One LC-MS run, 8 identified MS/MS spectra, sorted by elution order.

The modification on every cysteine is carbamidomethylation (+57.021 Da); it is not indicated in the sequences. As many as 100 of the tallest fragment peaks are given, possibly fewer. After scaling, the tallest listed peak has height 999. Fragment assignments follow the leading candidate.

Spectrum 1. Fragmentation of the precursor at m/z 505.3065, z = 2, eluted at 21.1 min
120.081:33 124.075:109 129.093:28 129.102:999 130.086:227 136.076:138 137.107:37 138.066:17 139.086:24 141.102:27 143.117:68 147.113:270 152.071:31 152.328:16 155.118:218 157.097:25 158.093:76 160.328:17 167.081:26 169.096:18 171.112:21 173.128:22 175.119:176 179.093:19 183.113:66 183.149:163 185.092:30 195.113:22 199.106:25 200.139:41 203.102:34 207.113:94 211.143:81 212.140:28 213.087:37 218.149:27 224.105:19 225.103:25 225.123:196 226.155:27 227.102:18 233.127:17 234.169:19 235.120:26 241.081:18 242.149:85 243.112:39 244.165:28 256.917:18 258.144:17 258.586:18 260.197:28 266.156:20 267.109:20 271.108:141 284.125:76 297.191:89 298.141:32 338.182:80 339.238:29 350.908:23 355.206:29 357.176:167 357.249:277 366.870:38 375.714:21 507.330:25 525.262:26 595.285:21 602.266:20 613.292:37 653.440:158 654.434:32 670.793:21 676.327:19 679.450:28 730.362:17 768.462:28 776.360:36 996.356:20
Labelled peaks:
m/z 147.113: y1 +K
m/z 260.197: y2 +I
m/z 357.249: y3 +P
m/z 653.440: y6 +PAK
m/z 768.462: y7 +D
m/z 242.149: b2 +(+26)-SK
m/z 357.176: b3 +D
m/z 525.262: b5 +PA
m/z 375.714: b7^2 +KP
m/z 129.102: y1-H2O
m/z 130.086: y1-NH3
m/z 339.238: y3-H2O
m/z 225.123: b2-NH3
m/z 284.125: DPA internal
m/z 297.191: PAK internal
m/z 507.330: PAKPI internal
Proposed peptides:
* (+26)-SKDPAKPIK (fairly confident, 85%)
Protein: Glyceraldehyde-3-phosphate dehydrogenase (gap, Q73MM0)

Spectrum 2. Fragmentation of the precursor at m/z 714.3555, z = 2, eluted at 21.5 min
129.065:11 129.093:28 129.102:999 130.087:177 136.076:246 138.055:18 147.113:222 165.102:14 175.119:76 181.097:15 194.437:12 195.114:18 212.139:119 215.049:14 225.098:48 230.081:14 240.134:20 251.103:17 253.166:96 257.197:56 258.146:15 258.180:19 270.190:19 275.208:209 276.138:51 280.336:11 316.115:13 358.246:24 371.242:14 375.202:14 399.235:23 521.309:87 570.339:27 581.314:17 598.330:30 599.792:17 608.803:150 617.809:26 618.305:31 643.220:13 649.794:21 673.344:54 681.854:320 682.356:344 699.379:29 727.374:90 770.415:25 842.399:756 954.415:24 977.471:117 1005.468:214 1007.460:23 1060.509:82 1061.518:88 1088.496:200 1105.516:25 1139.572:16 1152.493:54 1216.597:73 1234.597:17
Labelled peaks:
m/z 147.113: y1 +K
m/z 275.208: y2 +K
m/z 270.190: b2 +LR
m/z 399.235: b3 +E
m/z 598.330: b5 +QA
m/z 727.374: b6 +E
m/z 842.399: b7 +D
m/z 1005.468: b8 +Y
m/z 1152.493: b9 +M(ox)
m/z 129.102: y1-H2O
m/z 130.087: y1-NH3
m/z 257.197: y2-H2O
m/z 258.180: y2-NH3
m/z 358.246: y3-CH4SO
m/z 521.309: y4-CH4SO
m/z 253.166: b2-NH3
m/z 1088.496: b9-CH4SO
m/z 1216.597: b10-CH4SO
m/z 371.242: a3
m/z 570.339: a5
m/z 699.379: a6
m/z 977.471: a8
m/z 681.854: precursor-CH4SO^2
m/z 316.115: AED internal
m/z 136.076: Y immonium
m/z 682.356: precursor-CH4SO^2 isotope
Proposed peptides:
* LREQAEDYM(ox)KK at M+1 (confident, 99%)
Protein: Pyruvate-ferredoxin oxidoreductase (TDE_2198, Q73KL9)

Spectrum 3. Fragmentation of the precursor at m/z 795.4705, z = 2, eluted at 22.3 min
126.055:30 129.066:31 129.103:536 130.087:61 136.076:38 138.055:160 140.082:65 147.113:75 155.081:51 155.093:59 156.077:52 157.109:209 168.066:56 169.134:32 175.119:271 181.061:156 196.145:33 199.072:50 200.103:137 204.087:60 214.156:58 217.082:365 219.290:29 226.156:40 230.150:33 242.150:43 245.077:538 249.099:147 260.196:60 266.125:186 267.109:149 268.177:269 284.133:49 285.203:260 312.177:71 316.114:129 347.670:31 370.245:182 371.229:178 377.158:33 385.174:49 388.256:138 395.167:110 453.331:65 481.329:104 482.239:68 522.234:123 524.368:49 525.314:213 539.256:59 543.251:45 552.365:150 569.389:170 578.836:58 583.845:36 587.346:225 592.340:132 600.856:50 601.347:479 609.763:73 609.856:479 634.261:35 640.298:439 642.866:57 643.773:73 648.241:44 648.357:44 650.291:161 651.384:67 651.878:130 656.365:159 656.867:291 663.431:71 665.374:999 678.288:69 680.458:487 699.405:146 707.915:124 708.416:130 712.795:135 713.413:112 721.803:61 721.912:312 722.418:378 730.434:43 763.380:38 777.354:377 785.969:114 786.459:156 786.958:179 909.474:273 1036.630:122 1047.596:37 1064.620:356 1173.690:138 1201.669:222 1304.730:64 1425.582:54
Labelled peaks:
m/z 147.113: y1 +K
m/z 260.196: y2 +I
m/z 388.256: y3 +Q
m/z 525.314: y4 +H
m/z 909.474: y8
m/z 1304.730: y12
m/z 285.203: b2 +RK
m/z 481.329: b4 +PV
m/z 552.365: b5 +A
m/z 680.458: b6 +K
m/z 1064.620: b10
m/z 1201.669: b11 +H
m/z 601.347: b11^2
m/z 665.374: b12^2 +Q
m/z 721.912: b13^2 +I
m/z 129.103: y1-H2O
m/z 130.087: y1-NH3
m/z 370.245: y3-H2O
m/z 371.229: y3-NH3
m/z 707.915: y13-H2O^2
m/z 708.416: y13-NH3^2
m/z 268.177: b2-NH3
m/z 663.431: b6-NH3
m/z 1047.596: b10-NH3
m/z 592.340: b11-H2O^2
m/z 656.365: b12-H2O^2
m/z 656.867: b12-NH3^2
m/z 713.413: b13-NH3^2
m/z 453.331: a4
m/z 524.368: a5
m/z 1036.630: a10
m/z 1173.690: a11
m/z 785.969: precursor-H2O^2
m/z 786.459: precursor-NH3^2
m/z 155.081: PG internal
m/z 214.156: QI-CO internal
m/z 226.156: KP internal
m/z 242.150: QI internal
m/z 249.099: EH-H2O internal
m/z 266.125: HQ internal
m/z 267.109: EH internal
m/z 377.158: EHQ-H2O internal
m/z 385.174: PGTE internal
m/z 395.167: EHQ internal
m/z 522.234: PGTEH internal
m/z 650.291: PGTEHQ internal
m/z 722.418: b13^2 isotope
m/z 786.958: precursor-NH3^2 isotope
Proposed peptides:
* RKPVAKPGTEHQIK at M+1 (confident, 99%)
Protein: Glutamate synthase (NADPH), homotetrameric (gltA, Q73QN6)

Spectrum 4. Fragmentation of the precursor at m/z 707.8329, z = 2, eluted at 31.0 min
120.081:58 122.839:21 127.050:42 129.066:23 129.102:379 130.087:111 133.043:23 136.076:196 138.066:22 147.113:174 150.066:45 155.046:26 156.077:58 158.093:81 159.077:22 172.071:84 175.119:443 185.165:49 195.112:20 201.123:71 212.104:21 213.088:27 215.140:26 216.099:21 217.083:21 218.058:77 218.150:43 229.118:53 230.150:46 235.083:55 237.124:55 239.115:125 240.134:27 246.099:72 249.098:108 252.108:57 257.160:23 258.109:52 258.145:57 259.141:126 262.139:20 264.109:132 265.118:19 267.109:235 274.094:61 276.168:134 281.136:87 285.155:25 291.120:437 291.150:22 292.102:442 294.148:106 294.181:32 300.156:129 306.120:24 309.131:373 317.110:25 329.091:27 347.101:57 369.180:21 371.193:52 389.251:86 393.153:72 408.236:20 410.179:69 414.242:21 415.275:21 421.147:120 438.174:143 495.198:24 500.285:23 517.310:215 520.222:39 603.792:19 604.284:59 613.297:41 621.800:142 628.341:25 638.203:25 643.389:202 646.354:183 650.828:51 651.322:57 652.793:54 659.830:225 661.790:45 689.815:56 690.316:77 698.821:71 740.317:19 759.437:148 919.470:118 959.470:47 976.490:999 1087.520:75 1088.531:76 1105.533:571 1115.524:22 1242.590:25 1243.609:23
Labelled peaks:
m/z 175.119: y1 +R
m/z 276.168: y2 +T
m/z 389.251: y3 +I
m/z 517.310: y4 +Q
m/z 646.354: y5 +E
m/z 759.437: y6 +I
m/z 919.470: y7 +C
m/z 976.490: y8 +G
m/z 1105.533: y9 +E
m/z 1242.590: y10 +H
m/z 621.800: y10^2
m/z 172.071: b2 +GN
m/z 309.131: b3 +H
m/z 438.174: b4 +E
m/z 495.198: b5 +G
m/z 158.093: y1-NH3
m/z 259.141: y2-NH3
m/z 500.285: y4-NH3
m/z 628.341: y5-H2O
m/z 959.470: y8-NH3
m/z 1087.520: y9-H2O
m/z 155.046: b2-NH3
m/z 291.120: b3-H2O
m/z 292.102: b3-NH3
m/z 421.147: b4-NH3
m/z 638.203: b6-NH3
m/z 281.136: a3
m/z 410.179: a4
m/z 698.821: precursor-NH3^2
m/z 215.140: IT internal
m/z 218.058: GC internal
m/z 239.115: HE-CO internal
m/z 249.098: HE-H2O internal
m/z 252.108: NH internal
m/z 258.109: EQ internal
m/z 267.109: HE internal
m/z 329.091: EGC-H2O internal
m/z 347.101: EGC internal
m/z 371.193: IEQ internal
m/z 133.043: C(cam) immonium
m/z 1088.531: y9-H2O isotope
Proposed peptides:
* GNHEGCIEQITR at M+1 (confident, 99%)
Protein: Trans-2-enoyl-CoA reductase [NADH] (fabV, Q73Q47)

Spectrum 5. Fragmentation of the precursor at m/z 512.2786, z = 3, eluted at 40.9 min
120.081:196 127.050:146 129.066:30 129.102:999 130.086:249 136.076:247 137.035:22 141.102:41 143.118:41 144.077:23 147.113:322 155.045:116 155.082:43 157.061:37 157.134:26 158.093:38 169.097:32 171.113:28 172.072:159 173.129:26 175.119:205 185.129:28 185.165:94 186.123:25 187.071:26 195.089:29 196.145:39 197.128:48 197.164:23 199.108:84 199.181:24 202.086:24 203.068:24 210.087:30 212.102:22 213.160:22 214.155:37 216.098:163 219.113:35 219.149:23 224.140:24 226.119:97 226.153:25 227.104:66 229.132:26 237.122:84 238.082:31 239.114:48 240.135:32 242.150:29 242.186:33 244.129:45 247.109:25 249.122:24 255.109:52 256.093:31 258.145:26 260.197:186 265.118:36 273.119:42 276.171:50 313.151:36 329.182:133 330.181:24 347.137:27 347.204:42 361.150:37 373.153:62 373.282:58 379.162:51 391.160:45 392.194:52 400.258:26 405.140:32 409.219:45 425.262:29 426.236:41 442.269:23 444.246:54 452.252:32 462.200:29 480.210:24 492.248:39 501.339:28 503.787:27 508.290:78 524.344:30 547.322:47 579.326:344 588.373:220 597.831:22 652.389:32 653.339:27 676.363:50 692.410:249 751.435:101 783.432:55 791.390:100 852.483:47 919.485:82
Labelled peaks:
m/z 175.119: y1 +R
m/z 347.204: y3 +AT
m/z 547.322: y5 +SL
m/z 676.363: y6 +E
m/z 791.390: y7 +D
m/z 919.485: y8 +K
m/z 597.831: y10^2 +FK
m/z 158.093: y1-NH3
m/z 330.181: y3-NH3
m/z 653.339: y11-H2O^2
m/z 120.081: F immonium
Proposed peptides:
* LPEFKKDESLATR at M+1 (fairly confident, 90%)
Protein: Transketolase (tkt, Q73N48)

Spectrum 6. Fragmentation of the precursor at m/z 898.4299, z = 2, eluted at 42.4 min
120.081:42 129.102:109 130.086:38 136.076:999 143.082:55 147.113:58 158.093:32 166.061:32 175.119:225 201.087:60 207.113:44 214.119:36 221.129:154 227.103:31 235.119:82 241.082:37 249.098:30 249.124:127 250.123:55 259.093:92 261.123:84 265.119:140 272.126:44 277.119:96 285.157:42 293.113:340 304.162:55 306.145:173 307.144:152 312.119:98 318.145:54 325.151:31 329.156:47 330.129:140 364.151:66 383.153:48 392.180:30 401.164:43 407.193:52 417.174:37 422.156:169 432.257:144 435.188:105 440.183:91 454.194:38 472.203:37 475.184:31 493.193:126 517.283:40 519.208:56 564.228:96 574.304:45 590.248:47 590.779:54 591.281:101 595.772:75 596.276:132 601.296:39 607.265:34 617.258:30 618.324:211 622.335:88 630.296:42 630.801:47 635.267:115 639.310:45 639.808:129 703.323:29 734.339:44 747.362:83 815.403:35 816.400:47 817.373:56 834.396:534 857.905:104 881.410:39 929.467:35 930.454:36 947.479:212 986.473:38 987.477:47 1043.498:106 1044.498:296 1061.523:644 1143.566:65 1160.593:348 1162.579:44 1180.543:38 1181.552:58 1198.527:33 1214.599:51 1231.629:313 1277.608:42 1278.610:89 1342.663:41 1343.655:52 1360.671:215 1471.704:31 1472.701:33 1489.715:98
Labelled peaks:
m/z 175.119: y1 +R
m/z 304.162: y2 +E
m/z 432.257: y3 +K
m/z 618.324: y5 +GE
m/z 747.362: y6 +E
m/z 834.396: y7 +S
m/z 947.479: y8 +I
m/z 1061.523: y9 +N
m/z 1160.593: y10 +V
m/z 1231.629: y11 +A
m/z 1360.671: y12 +E
m/z 1489.715: y13 +E
m/z 143.082: b2 +AA
m/z 306.145: b3 +Y
m/z 435.188: b4 +E
m/z 564.228: b5 +E
m/z 635.267: b6 +A
m/z 734.339: b7 +V
m/z 158.093: y1-NH3
m/z 601.296: y5-NH3
m/z 817.373: y7-NH3
m/z 929.467: y8-H2O
m/z 930.454: y8-NH3
m/z 1044.498: y9-NH3
m/z 1143.566: y10-NH3
m/z 1214.599: y11-NH3
m/z 1342.663: y12-H2O
m/z 1343.655: y12-NH3
m/z 1471.704: y13-H2O
m/z 1472.701: y13-NH3
m/z 417.174: b4-H2O
m/z 617.258: b6-H2O
m/z 407.193: a4
m/z 201.087: EA internal
m/z 214.119: VN internal
m/z 241.082: EE-H2O internal
m/z 259.093: EE internal
m/z 265.119: YE-CO internal
m/z 285.157: AVN internal
m/z 293.113: YE internal
m/z 312.119: EEA-H2O internal
m/z 330.129: EEA internal
m/z 364.151: AYE internal
m/z 422.156: YEE internal
m/z 493.193: AYEE internal
m/z 136.076: Y immonium
Proposed peptides:
* AAYEEAVNISEGEKER at M+1 (confident, 99%)
Protein: SPFH domain/Band 7 family protein (TDE_0704, Q73PU2)

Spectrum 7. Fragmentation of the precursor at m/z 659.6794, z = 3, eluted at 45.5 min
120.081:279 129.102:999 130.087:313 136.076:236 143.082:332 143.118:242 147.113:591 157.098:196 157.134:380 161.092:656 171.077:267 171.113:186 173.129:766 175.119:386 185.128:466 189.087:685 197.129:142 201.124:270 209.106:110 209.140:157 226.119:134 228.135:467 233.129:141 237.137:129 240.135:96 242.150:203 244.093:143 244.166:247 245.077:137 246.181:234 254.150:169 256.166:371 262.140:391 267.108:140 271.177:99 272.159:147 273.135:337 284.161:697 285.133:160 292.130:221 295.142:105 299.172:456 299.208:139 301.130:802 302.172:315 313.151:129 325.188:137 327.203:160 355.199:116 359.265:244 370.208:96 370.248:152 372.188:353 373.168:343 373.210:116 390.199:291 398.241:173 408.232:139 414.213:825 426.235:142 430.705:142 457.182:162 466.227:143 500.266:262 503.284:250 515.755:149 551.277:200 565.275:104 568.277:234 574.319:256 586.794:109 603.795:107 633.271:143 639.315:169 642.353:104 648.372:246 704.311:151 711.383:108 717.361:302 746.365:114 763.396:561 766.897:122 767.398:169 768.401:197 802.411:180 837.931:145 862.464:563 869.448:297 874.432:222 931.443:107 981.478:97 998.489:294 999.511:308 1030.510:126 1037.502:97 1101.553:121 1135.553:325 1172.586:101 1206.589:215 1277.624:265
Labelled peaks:
m/z 147.113: y1 +K
m/z 262.140: y2 +D
m/z 390.199: y3 +Q
m/z 503.284: y4 +I
m/z 574.319: y5 +A
m/z 711.383: y6 +H
m/z 768.401: y7 +G
m/z 869.448: y8 +T
m/z 998.489: y9 +E
m/z 1135.553: y10 +H
m/z 568.277: y10^2
m/z 1206.589: y11 +A
m/z 603.795: y11^2
m/z 1277.624: y12 +A
m/z 639.315: y12^2
m/z 717.361: y14^2 +GV
m/z 766.897: y15^2 +V
m/z 802.411: y16^2 +A
m/z 837.931: y17^2 +A
m/z 189.087: b2 +TS
m/z 302.172: b3 +I
m/z 373.210: b4 +A
m/z 129.102: y1-H2O
m/z 130.087: y1-NH3
m/z 372.188: y3-H2O
m/z 373.168: y3-NH3
m/z 171.077: b2-H2O
m/z 284.161: b3-H2O
m/z 355.199: b4-H2O
m/z 426.235: b5-H2O
m/z 161.092: a2
m/z 228.135: AVG internal
m/z 242.150: AAV internal
m/z 254.150: SIA-H2O internal
m/z 256.166: IAA internal
m/z 272.159: SIA internal
m/z 299.172: AAVG internal
m/z 327.203: AVGV internal
m/z 767.398: y15^2 isotope
Proposed peptides:
* TSIAAVGVAAHETGHAIQDK at M+1 (confident, 99%)
Protein: Neutral zinc metallopeptidase (TDE_2163, Q73KQ4)

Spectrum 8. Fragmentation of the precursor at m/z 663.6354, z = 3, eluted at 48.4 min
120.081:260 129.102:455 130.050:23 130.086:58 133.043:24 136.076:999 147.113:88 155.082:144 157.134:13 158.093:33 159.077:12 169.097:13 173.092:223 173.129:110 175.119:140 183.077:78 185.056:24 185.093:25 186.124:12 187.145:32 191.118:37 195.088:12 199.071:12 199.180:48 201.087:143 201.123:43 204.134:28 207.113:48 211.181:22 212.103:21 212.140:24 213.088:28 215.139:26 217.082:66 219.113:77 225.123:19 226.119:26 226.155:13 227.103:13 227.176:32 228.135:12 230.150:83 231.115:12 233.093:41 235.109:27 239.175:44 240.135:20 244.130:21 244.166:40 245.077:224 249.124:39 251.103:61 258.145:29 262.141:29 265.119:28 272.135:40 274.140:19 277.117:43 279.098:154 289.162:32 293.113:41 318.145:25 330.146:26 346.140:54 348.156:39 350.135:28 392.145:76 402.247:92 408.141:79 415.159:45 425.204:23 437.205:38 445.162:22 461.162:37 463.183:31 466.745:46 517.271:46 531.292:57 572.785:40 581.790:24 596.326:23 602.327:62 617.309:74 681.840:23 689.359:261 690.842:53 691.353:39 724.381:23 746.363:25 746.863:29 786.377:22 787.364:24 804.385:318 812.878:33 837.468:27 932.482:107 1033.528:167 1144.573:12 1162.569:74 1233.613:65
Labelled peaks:
m/z 175.119: y1 +R
m/z 289.162: y2 +N
m/z 402.247: y3 +L
m/z 531.292: y4 +E
m/z 602.327: y5 +A
m/z 689.359: y6 +S
m/z 804.385: y7 +D
m/z 932.482: y8 +K
m/z 466.745: y8^2
m/z 1033.528: y9 +T
m/z 517.271: y9^2
m/z 1162.569: y10 +E
m/z 581.790: y10^2
m/z 1233.613: y11 +A
m/z 617.309: y11^2
m/z 690.842: y12^2 +F
m/z 812.878: y14^2 +DE
m/z 201.087: b2 +EA
m/z 158.093: y1-NH3
m/z 272.135: y2-NH3
m/z 786.377: y7-H2O
m/z 787.364: y7-NH3
m/z 572.785: y10-H2O^2
m/z 681.840: y12-H2O^2
m/z 746.363: y13-H2O^2
m/z 183.077: b2-H2O
m/z 346.140: b3-H2O
m/z 173.092: a2
m/z 159.077: SA internal
m/z 191.118: FA-CO internal
m/z 207.113: AY-CO internal
m/z 212.140: TK-H2O internal
m/z 217.082: DE-CO internal
m/z 219.113: FA internal
m/z 228.135: LN internal
m/z 230.150: TK internal
m/z 235.109: AY internal
m/z 244.130: KD internal
m/z 245.077: DE internal
m/z 249.124: EF-CO internal
m/z 251.103: YD-CO internal
m/z 277.117: EF internal
m/z 279.098: YD internal
m/z 330.146: EFA-H2O internal
m/z 348.156: EFA internal
m/z 350.135: AYD internal
m/z 392.145: DEF internal
m/z 408.141: YDE internal
m/z 463.183: DEFA internal
m/z 120.081: F immonium
m/z 136.076: Y immonium
m/z 746.863: y13-H2O^2 isotope
Proposed peptides:
* EAYDEFAETKDSAELNR at M+1 (confident, 99%)
Protein: Galactoside ABC transporter, permease protein, putative (TDE_2215, Q73KK3)

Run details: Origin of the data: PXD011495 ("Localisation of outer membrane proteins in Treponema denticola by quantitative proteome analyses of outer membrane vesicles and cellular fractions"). Derived from Treponema denticola ATCC 35405. Proteins were cut into peptides with trypsin. Precursors were fragmented using HCD; instrument: Q Exactive.